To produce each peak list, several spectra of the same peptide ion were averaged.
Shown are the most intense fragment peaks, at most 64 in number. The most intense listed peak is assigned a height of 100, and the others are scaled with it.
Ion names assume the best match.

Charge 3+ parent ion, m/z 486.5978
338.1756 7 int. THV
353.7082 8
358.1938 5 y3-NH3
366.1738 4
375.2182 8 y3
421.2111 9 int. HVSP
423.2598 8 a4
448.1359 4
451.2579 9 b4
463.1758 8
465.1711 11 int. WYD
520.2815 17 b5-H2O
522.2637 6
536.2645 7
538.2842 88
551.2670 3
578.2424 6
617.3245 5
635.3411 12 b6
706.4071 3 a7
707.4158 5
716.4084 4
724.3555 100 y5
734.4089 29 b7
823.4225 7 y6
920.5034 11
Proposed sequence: LTHVSPVWYDLK
ID confidence: very strong
Modifications: none
Molecular formula: C70H104N16O18
Explained intensity: 59%
Residues the ladder does not order: L1-V4, S5-P6, W8-Y9, D10-K12

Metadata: The biological source of the sample is Zea mays. MS/MS fragmentation: CID.